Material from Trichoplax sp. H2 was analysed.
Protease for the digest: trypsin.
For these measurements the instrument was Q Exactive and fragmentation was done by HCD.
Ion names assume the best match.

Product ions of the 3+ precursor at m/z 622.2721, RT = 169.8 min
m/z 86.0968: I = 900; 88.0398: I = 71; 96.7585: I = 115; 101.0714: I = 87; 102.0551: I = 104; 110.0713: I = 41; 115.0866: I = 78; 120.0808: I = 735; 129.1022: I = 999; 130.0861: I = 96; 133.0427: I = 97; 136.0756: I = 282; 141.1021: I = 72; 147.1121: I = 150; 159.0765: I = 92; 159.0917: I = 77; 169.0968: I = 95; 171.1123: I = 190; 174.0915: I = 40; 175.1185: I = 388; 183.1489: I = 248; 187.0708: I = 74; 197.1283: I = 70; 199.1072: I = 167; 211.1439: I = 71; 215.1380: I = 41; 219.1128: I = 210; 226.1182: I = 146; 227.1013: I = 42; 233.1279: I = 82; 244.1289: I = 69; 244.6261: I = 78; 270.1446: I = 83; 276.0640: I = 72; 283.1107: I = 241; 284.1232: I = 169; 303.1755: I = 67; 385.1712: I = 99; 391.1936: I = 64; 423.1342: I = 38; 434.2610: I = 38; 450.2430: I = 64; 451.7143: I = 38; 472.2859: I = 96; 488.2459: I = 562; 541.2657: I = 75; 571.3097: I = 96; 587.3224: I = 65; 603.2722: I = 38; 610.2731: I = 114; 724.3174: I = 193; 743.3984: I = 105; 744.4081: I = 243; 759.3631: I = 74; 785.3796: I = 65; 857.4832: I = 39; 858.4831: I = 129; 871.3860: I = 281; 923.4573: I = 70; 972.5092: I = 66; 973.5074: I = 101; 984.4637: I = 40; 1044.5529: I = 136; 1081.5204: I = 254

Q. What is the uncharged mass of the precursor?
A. Computed: 1863.794 Da. Method: (m/z − 1.00728) × 3.

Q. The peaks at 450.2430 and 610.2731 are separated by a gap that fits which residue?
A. The spacing comes out at 160.0301. That corresponds to cysteine (C) with carbamidomethylation, residue mass 160.0306.

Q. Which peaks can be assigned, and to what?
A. 86.10 imm(L/I) | 88.04 imm(D) | 101.07 imm(Q) | 120.08 imm(F) | 133.04 imm(C(cam)) | 136.08 imm(Y) | 175.12 y1 | 283.11 a2 | 303.18 y2 | 450.24 y3 | 541.27 y8 2+ | 610.27 y4 | 724.32 y5 | 871.39 y6 | 984.46 y7 | 1081.52 y8

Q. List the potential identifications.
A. M(+15.99)YDDDKPIFNC(+57.02)FQR
How sure: 99%
Looks chimeric with: TPADLGVDISPR/2 at m/z 620.83, with 199.11 b2 | 270.14 b3 | 385.17 b4 | 472.29 y4 | 743.40 y7